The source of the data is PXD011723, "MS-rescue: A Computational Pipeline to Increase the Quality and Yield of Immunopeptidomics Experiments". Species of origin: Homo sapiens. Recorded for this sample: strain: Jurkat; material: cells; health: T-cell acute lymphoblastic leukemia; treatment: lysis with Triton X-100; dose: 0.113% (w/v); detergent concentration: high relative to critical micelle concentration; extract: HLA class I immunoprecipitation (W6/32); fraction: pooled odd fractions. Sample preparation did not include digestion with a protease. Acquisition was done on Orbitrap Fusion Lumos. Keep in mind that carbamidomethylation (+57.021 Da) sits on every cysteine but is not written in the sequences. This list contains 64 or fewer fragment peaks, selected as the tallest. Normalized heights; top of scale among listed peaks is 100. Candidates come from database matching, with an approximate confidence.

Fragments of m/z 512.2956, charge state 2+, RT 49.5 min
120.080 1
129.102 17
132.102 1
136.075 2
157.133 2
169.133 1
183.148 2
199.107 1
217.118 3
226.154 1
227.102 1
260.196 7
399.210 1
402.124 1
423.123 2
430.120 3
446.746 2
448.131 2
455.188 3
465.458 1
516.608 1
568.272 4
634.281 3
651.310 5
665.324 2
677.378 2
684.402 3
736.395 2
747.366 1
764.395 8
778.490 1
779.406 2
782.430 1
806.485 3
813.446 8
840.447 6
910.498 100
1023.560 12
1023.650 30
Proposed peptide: IPENNPVKL (99%)
Chemical formula: C46H78N12O14 | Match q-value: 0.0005 | Source protein: Junctional adhesion molecule A (F11R, Q9Y624) | Position in protein: 40-48 | Precursor neutral mass: 1022.577 Da
Labelled peaks:
132.10  y1
260.20  y2
684.40  y6
813.45  y7
910.50  y8
568.27  b5
665.32  b6
764.40  b7
446.75  b8²⁺
747.37  b7-NH3
183.15  a2
736.40  a7
199.11  int(PE-CO)
227.10  int(PE)
455.19  int(PENN)
651.31  int(PENNPV)